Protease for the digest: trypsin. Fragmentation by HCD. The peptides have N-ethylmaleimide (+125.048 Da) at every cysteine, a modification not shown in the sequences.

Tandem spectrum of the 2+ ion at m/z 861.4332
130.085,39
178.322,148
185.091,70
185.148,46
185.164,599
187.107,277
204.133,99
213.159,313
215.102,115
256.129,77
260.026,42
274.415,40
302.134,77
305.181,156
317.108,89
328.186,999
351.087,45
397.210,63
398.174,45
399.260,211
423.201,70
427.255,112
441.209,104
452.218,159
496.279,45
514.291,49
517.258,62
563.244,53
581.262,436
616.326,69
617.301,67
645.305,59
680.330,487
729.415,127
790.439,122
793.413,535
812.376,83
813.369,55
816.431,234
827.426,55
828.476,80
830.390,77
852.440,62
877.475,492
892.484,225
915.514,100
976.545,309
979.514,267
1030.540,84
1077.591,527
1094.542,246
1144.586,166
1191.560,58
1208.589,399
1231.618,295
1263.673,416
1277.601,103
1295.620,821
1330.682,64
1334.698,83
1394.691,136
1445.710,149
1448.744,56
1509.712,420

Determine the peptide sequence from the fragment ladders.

The uncharged mass of the precursor at m/z 861.4332 (2+) is 1720.852 Da.

y ions, from the C-terminus, starting at water plus a proton (19.018):
y2 204.133: +185.115 = perhaps G + K (order unknown)
y3 305.181: +101.048 = T
y4 452.218: +147.037 = M(+15.99)
y5 581.262: +129.044 = E
y6 680.330: +99.068 = V
y7 793.413: +113.083 = L/I
y8 892.484: +99.071 = V
y9 979.514: +87.030 = S
y10 1094.542: +115.028 = D
y11 1208.589: +114.047 = N
y12 1295.620: +87.031 = S
y13 1394.691: +99.071 = V
y14 1509.712: +115.021 = D
How far from the last y ion to MH+? 212.15 = perhaps L/I + V (order unknown)

For the b series, read from the N-terminus and start from a proton (1.007):
b2 213.159: +212.152 = perhaps L/I + V (order unknown)
b3 328.186: +115.027 = D
b4 427.255: +99.069 = V
b5 514.291: +87.036 = S
b? 830.390: +316.099 = a gap of unknown composition

From these steps alone: [212.152 Da]DVSNDSVLVEM[+15.9949]T[185.115 Da]. Each L may be isoleucine.

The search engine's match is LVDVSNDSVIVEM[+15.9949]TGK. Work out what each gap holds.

212.152 Da is LV, whose residues add up to 212.152.
185.115 Da is GK, whose residues add up to 185.116.
The whole peptide comes to 1720.855 Da, against 1720.852 measured.

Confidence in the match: 0.99
Ion assignments: 130.085 [y1-NH3]; 185.164 [a2]; 187.107 [y2-NH3]; 204.133 [y2]; 213.159 [b2]; 215.102 [internal VD]; 302.134 [internal DVS]; 305.181 [y3]; 317.108 [internal SND]; 328.186 [b3]; 399.260 [a4]; 427.255 [b4]; 452.218 [y4]; 496.279 [b5-H2O]; 514.291 [b5]; 563.244 [y5-H2O]; 581.262 [y5]; 616.326 [y6-CH4SO]; 680.330 [y6]; 729.415 [y7-CH4SO]; 793.413 [y7]; 812.376 [b8-H2O]; 813.369 [b8-NH3]; 830.390 [b8]; 852.440 [precursor-H2O^2]; 892.484 [y8]; 915.514 [y9-CH4SO]; 979.514 [y9]; 1030.540 [y10-CH4SO]; 1094.542 [y10]; 1144.586 [y11-CH4SO]; 1191.560 [y11-NH3]; 1208.589 [y11]; 1231.618 [y12-CH4SO]; 1277.601 [y12-H2O]; 1295.620 [y12]; 1330.682 [y13-CH4SO]; 1394.691 [y13]; 1445.710 [y14-CH4SO]; 1509.712 [y14]
Further peaks fit a co-eluting peptide: TTAGGAWTVSTTAAATVR, 2+, precursor 861.44. Ions: 645.305 [b7]; 790.439 [y8]; 877.475 [y9]; 976.545 [y10]; 1077.591 [y11]; 1263.673 [y12]; 1448.744 [y15]